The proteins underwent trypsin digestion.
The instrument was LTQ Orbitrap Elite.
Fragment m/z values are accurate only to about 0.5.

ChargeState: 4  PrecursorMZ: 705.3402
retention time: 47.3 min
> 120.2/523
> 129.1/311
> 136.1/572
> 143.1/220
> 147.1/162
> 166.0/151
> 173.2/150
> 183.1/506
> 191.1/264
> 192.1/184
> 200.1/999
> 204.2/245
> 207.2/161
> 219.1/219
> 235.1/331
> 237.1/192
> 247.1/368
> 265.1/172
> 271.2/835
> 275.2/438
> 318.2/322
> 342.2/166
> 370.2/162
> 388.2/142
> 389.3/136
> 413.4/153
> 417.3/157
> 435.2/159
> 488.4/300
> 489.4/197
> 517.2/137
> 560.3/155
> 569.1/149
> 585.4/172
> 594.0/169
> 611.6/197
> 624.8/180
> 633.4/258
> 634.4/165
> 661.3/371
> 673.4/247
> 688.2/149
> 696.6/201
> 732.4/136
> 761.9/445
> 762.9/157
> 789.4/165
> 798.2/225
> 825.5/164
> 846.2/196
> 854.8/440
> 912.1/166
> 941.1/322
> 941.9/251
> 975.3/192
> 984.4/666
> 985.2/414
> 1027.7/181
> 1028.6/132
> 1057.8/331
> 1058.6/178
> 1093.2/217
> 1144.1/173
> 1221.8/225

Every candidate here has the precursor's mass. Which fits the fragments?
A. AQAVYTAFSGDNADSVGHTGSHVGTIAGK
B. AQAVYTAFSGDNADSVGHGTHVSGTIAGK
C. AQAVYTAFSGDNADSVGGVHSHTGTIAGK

AQAVYTAFSGDNADSVGHGTHVSGTIAGK, labeled B. Matched b and y ion counts: 23 for A, 26 for B and 20 for C.

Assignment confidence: 99%
Assigned peaks: immonium F = 120.2 | y1-H2O = 129.1 | immonium Y = 136.1 | y1 = 147.1 | b2-NH3 = 183.1 | b2 = 200.1 | y2 = 204.2 | b3 = 271.2 | y3 = 275.2 | b4 = 370.2 | y4 = 388.2 | y5 = 489.4 | y13++ = 611.6 | y7 = 633.4 | y14++ = 661.3 | y8 = 732.4 | y16++ = 761.9 | y18++ = 854.8 | y19++ = 912.1 | y21++ = 984.4 | y11 = 1027.7 | y11 isotope = 1028.6 | y22++ = 1057.8 | y23++ = 1093.2 | y13 = 1221.8